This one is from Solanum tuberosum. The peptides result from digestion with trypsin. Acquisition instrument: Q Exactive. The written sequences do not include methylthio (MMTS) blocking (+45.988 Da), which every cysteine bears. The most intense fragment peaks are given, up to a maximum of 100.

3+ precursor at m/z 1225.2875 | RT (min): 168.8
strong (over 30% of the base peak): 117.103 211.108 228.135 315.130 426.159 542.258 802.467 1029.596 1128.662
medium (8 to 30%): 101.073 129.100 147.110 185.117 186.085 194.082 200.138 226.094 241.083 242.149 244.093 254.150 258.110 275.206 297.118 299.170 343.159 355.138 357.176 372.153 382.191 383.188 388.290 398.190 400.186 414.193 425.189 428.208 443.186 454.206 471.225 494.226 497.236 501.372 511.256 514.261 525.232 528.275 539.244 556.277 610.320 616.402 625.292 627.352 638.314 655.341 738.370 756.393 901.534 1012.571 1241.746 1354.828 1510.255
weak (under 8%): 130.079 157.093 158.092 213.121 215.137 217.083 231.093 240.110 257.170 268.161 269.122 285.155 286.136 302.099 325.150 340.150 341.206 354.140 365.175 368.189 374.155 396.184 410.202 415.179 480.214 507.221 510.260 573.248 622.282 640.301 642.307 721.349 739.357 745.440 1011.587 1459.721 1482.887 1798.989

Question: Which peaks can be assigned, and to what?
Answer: y(1) = 147.110, int NA-CO = 158.092, int NA = 186.085, a(2) = 200.138, b(2)-NH3 = 211.108, int LT = 215.137, int SE = 217.083, b(2) = 228.135, int QL = 242.149, int EN = 244.093, int QE = 258.110, y(2) = 275.206, int QVG = 285.155, int ENA-H2O = 297.118, int NAL = 299.170, int DDA = 302.099, int ENA = 315.130, b(3)-NH3 = 340.150, int QEN-H2O = 354.140, b(3) = 357.176, int QEN = 372.153, y(3) = 388.290, int LDDA = 415.179, int QENA = 443.186, b(4) = 471.225, y(4) = 501.372, a(5) = 514.261, b(5)-NH3 = 525.232, b(5) = 542.258, y(5) = 616.402, b(6)-NH3 = 638.314, b(6) = 655.341, b(7)-H2O = 738.370, b(7)-NH3 = 739.357, y(6) = 745.440, b(7) = 756.393, y(7) = 802.467, y(8) = 901.534, y(9)-H2O = 1011.587, y(9)-NH3 = 1012.571, y(9) = 1029.596, y(10) = 1128.662, y(11) = 1241.746, y(12) = 1354.828, y(27)^2 = 1459.721, y(13) = 1482.887, y(28)^2 = 1510.255, y(16) = 1798.989

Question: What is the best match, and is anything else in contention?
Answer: {"VQENALTGTTTELDDASEANMQLLVQVGEDLLKK": "99%"}